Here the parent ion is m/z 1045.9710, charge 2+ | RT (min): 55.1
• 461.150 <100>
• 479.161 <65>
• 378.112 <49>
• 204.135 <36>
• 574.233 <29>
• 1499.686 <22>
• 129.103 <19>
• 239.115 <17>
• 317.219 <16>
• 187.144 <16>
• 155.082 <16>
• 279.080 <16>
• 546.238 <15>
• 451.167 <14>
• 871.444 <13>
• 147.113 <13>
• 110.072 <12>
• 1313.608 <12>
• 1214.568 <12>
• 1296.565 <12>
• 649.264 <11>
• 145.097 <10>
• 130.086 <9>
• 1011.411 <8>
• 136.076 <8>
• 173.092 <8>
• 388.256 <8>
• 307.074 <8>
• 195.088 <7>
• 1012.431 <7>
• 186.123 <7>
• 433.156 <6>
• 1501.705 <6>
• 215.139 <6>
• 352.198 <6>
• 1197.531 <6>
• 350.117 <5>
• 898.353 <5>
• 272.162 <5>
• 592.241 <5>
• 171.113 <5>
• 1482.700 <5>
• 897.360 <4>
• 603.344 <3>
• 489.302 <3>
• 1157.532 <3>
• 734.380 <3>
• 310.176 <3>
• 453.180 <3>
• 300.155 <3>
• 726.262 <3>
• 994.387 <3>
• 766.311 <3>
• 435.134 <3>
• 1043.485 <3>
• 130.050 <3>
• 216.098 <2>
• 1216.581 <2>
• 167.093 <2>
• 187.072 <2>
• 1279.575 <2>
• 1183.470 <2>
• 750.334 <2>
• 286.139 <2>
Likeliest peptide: C[+39.9949]YATIGEVGNGDHMNTALGK
Match confidence: likely
Also possible: none close
Neutral mass: 2089.927 Da
Matched peaks:
461.15 → b4-H2O
479.16 → b4
378.11 → b3
204.14 → y2
574.23 → b5-H2O
1499.69 → y15
129.10 → y1-H2O
317.22 → y3
187.14 → TI-CO internal
155.08 → AT-H2O internal
279.08 → a2
451.17 → a4
871.44 → y8
147.11 → y1
110.07 → immonium H
1313.61 → y13
1214.57 → y12
649.26 → b6
145.10 → AT-CO internal
130.09 → y1-NH3
136.08 → immonium Y
173.09 → AT internal
388.26 → y4
307.07 → b2
186.12 → y2-H2O
215.14 → TI internal
1197.53 → y12-NH3
350.12 → a3
272.16 → TIG internal
592.24 → b5
171.11 → IG internal
603.34 → y6
489.30 → y5
1157.53 → y11
734.38 → y7
300.16 → IGE internal
1043.49 → y10
216.10 → NT internal
187.07 → GE internal
286.14 → GEV internal

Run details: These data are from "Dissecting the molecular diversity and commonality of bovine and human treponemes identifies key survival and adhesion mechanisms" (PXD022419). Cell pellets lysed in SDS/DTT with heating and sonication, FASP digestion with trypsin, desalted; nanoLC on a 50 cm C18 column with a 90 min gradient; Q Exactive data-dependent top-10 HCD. Proteins were proteolysed with trypsin. The mass spectrometer used for acquisition was Q Exactive.